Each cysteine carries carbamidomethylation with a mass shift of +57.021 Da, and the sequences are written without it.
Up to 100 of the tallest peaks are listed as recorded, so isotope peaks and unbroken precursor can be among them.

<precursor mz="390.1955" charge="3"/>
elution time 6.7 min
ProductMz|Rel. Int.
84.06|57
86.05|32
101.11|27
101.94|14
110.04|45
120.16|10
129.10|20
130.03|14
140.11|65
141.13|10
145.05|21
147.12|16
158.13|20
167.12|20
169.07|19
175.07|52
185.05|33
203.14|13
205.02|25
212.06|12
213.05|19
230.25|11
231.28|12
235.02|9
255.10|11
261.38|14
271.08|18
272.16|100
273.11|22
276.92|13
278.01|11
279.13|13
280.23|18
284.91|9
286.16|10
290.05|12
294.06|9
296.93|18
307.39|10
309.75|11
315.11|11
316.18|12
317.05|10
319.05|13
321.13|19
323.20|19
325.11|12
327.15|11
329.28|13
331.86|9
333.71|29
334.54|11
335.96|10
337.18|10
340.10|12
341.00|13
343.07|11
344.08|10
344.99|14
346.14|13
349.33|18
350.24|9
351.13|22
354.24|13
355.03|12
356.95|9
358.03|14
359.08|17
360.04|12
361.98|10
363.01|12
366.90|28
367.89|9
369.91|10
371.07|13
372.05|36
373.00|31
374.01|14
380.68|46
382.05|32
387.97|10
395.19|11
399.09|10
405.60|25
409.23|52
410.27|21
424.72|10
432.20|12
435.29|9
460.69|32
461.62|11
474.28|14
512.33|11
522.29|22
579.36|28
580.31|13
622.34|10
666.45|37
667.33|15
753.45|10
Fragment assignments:
272.16: y2
409.23: y3
175.07: y1
380.68: b8^2+
110.04: Imm-H
666.45: y6
86.05: Imm-L/I
333.71: y6^2+
579.36: y5
522.29: y4
158.13: y1-NH3
213.05: b2-H2O
359.08: b3
667.33: y6 13C
580.31: y5 13C
203.14: a2
753.45: y7
Hits:
1) ETQGSSGLHPR (0.99)
Modifications: none
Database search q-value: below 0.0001
Source protein: Sortilin, putative (TGME49_290160, S8F3E1)
Location: 998-1008
Organism: Toxoplasma gondii
Residues whose order the peaks leave open: E1-Q3

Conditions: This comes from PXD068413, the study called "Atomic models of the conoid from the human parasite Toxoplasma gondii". The sample material stems from Toxoplasma gondii. Peptides were produced with trypsin as the protease. Measurements were performed with Orbitrap Eclipse as the instrument. Fragment tolerance: 0.5 m/z.